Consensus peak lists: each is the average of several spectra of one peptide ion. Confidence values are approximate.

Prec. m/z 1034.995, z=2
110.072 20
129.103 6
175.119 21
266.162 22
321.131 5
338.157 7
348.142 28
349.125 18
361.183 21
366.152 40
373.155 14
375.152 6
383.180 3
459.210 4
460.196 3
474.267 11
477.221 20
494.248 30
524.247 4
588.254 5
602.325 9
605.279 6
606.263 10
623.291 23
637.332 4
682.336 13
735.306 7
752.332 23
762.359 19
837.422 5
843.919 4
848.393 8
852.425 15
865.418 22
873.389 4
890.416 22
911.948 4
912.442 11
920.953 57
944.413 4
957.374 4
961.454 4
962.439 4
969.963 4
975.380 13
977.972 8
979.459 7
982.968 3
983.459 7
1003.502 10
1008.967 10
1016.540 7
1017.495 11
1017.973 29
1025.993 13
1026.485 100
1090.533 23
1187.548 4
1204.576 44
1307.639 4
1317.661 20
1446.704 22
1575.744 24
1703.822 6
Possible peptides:
* NNHKEEINSLQC[Carbamidomethyl]QLGER, almost certain, 99%
Assignments:
110.072	Imm-H
175.119	y1
266.162	internal HK
338.157	a3
348.142	b3-H2O
349.125	b3-NH3
361.183	y3
366.152	b3
459.210	internal C[Carbamidomethyl]QLG
474.267	y4
477.221	b4-NH3
494.248	b4
524.247	internal HKEE
602.325	y5
605.279	b5-H2O
606.263	b5-NH3
623.291	b5
735.306	b6-NH3
752.332	b6
762.359	y6
837.422	a7
843.919	y14-NH3^2
848.393	b7-NH3
852.425	y14^2
865.418	b7
873.389	y7-NH3
890.416	y7
911.948	y15-H2O^2
912.442	y15-NH3^2
920.953	y15^2
961.454	b8-H2O
962.439	b8-NH3
977.972	y16^2
979.459	b8
1003.502	y8
1025.993	parent-H2O^2
1026.485	parent-NH3^2
1090.533	y9
1187.548	y10-NH3
1204.576	y10
1307.639	b11
1317.661	y11
1446.704	y12
1575.744	y13

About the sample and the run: The biological material was derived from Homo sapiens. Fragmentation type: HCD.